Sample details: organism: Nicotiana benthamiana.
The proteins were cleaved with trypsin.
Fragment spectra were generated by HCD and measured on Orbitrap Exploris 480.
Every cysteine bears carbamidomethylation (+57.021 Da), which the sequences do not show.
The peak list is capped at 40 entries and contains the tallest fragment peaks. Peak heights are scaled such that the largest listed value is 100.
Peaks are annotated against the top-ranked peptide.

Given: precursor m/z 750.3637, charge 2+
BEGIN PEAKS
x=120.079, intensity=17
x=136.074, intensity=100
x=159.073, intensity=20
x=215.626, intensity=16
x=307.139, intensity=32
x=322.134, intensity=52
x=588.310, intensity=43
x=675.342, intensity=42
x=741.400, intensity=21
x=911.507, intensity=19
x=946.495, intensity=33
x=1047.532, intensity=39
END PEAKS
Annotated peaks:
- 136.074: Imm-Y
- 159.073: b2
- 307.139: y2
- 322.134: b3
- 588.310: y5
- 675.342: y6
- 946.495: y9
- 1047.532: y10
Assignment: TGYMTGTISPAICK (99%)
Mods: only the fixed ones | Theoretical neutral mass: 1498.7160 Da | Precursor mass error: -2.1 ppm | Bond coverage: 7 of 13 | Precursor neutral mass: 1498.713 Da | Residues whose order the peaks leave open: T1-G2, G6-I8, P10-I12, C13-K14